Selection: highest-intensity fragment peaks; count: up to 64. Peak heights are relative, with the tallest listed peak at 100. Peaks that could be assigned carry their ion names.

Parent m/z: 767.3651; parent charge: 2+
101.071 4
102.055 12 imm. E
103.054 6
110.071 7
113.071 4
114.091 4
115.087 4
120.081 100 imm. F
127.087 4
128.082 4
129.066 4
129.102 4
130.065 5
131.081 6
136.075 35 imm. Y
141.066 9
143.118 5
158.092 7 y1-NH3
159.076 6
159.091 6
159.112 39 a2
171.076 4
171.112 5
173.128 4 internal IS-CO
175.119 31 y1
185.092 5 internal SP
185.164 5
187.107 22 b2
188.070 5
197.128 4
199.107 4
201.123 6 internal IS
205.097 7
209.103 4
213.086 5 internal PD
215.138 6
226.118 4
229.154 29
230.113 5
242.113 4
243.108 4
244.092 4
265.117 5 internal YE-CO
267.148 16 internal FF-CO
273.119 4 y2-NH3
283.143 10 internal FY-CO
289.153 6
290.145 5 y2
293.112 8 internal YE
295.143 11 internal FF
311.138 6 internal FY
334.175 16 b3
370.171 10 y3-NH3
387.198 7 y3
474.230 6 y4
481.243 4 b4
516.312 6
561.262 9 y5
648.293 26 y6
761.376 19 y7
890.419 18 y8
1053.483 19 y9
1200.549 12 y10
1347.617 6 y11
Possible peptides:
#1 SVFFYEISSSPDR (99%)
Theoretical neutral mass: 1532.7147 Da
Bond coverage: 11 of 12
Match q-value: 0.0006
Neutral mass: 1532.716 Da
Specificity: one end was not made by the enzyme
Order not shown by the fragments: S1-V2

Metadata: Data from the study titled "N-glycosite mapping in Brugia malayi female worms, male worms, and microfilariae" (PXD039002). Sample species: Brugia malayi. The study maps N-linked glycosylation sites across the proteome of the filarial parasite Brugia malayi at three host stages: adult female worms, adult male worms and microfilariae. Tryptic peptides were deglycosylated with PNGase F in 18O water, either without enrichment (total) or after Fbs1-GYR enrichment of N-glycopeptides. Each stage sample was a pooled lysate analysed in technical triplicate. Sample conditions: material: microfilariae; time: microfilariae; treatment: PNGase F deglycosylation in 18O water; extract: total tryptic peptides (no enrichment). The enzyme used for digestion was trypsin. Tandem mass spectra were obtained on Q Exactive by means of HCD fragmentation.